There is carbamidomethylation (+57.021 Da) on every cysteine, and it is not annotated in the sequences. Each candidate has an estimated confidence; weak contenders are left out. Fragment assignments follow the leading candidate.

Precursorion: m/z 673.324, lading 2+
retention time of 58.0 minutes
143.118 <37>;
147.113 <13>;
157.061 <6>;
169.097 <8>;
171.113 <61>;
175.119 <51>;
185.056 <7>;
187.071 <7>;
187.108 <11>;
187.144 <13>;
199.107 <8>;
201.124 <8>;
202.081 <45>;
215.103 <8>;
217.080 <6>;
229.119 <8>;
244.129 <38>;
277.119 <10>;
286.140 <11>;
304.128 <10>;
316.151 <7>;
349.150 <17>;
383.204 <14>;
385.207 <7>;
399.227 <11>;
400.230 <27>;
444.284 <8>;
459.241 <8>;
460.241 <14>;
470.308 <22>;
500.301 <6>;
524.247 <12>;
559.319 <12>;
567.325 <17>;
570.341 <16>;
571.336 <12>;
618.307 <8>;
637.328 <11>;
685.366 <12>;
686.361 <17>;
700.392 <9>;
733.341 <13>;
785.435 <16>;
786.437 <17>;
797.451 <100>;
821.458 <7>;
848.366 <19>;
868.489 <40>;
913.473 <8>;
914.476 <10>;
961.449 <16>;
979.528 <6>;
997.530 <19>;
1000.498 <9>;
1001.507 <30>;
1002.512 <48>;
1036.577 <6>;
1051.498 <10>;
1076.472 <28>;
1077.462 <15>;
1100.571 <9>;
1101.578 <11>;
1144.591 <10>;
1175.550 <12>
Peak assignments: a2 (143.118) | y1 (147.113) | b2 (171.113) | b4 (385.207) | y5 (618.307) | y6 (733.341) | y7 (848.366) | y8 (961.449) | y9 (1076.472) | y10 (1175.550)
Putative peptide: VAVDLDDDDQIK
Confidence: firm
Next best: none in contention
Modifications: none
Monoisotopic mass: 1344.6409 Da
Matched intensity: 20%
Cleavages seen: 7 of 11
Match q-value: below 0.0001
Neutral mass: 1344.633 Da
Residues the ladder does not order: V1-A2, D8-I11

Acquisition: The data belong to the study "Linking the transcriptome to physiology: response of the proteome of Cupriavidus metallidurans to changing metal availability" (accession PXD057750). Sample from Cupriavidus metallidurans CH34. Recorded for this sample: medium: Tris-buffered mineral salt medium with sodium gluconate. The peptides result from digestion with trypsin. The fragmentation method was HCD, and the measurements were made on Orbitrap Exploris 480.